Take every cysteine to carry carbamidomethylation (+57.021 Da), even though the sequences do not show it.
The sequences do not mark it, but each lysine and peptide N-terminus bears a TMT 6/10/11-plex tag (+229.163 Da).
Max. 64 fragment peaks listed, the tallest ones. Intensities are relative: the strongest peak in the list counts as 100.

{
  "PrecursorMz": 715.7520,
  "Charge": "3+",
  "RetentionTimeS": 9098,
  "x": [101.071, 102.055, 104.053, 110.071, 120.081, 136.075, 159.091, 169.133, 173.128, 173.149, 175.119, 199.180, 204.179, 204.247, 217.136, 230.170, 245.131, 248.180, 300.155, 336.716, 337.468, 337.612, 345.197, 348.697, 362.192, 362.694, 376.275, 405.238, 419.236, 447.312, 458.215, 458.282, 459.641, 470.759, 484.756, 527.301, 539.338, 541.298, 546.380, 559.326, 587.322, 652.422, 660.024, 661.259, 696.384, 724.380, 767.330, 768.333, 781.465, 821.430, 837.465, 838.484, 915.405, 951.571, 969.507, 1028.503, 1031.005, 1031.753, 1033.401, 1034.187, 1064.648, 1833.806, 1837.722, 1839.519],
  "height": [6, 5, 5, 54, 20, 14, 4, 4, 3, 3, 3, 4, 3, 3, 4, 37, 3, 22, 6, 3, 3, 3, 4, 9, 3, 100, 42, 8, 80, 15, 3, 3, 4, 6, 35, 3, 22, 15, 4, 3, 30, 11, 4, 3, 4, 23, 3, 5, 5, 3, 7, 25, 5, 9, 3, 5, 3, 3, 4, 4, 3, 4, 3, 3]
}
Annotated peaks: immonium E = 102.055, immonium M = 104.053, immonium H = 110.071, immonium Y = 136.075, int LM-CO = 217.136, whole tag = 230.170, int LM = 245.131, int IGE = 300.155, b1 = 345.197, b4 2+ = 362.694, y1 = 376.275, b5 2+ = 419.236, b2 = 458.282, b6 2+ = 484.756, y2 = 539.338, b7 2+ = 541.298, a3 = 559.326, b3 = 587.322, y3 = 652.422, a4 = 696.384, b4 = 724.380, y4 = 781.465, b5 = 837.465, y5 = 838.484, y6 = 951.571, y7 = 1064.648
Proposed peptide: DLEHLMLLIGELYK
Conf.: firm
Theoretical neutral mass: 2144.2321 Da
Bonds covered: 13 of 13
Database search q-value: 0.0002
Taxon: Mus musculus
Residues the ladder does not order: none

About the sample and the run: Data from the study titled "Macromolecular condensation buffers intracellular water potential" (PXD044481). Species sampled: Mus musculus. Digestion of the proteins employed trypsin. Fragment spectra were generated by HCD and measured on Q Exactive.